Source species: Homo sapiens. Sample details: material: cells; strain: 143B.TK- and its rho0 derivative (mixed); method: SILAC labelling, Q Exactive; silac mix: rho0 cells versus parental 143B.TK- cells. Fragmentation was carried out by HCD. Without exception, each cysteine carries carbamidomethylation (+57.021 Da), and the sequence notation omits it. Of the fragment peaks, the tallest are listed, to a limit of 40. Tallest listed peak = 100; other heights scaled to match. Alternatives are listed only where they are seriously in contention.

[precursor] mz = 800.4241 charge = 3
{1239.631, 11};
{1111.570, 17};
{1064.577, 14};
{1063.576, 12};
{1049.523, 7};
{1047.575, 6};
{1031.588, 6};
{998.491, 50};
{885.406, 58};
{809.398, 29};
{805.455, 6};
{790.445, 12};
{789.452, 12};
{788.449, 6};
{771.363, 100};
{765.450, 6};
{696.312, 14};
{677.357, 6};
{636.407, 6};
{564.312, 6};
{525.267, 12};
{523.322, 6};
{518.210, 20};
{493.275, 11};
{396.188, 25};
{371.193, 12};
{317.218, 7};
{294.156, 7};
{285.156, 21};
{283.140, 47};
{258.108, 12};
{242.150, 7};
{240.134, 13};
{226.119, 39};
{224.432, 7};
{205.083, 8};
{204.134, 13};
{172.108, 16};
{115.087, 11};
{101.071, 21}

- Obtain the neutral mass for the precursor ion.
  Neutral mass: 2398.250 Da; formula: (m/z − 1.00728) × 3.

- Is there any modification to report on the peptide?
  Yes, namely acetylation on the N-terminus.

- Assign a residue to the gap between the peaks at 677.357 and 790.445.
  Taking the difference yields 113.088, in agreement with leucine or isoleucine (L/I), residue mass 113.084.

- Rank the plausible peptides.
  (ac)-AGPQPLALQLEQLLNPRPSEAD 99%

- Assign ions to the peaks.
  771.363 [y7]; 885.406 [y8]; 998.491 [y9]; 283.140 [internal GPQ]; 226.119 [internal PQ]; 396.188 [b4]; 101.071 [imm Q]; 518.210 [y5]; 1111.570 [y10]; 240.134 [a3]; 790.445 [b8]; 371.193 [internal QLE]; 258.108 [internal EQ]; 1239.631 [y11]; 205.083 [y2]; 242.150 [internal LQ]; 523.322 [internal PLALQ]; 677.357 [b7]; 636.407 [internal PLALQL]; 1031.588 [b10]

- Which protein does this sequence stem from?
  Protein AATF (AATF, Q9NY61), residues 2 to 23.

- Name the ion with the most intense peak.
  That peak, m/z 771.363, is y7: the last 7 residues (PRPSEAD), charge 1+.

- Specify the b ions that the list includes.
  b4, b7, b8 and b10.

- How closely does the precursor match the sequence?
  The calculated m/z comes out at 800.4237, for an error of +0.5 ppm.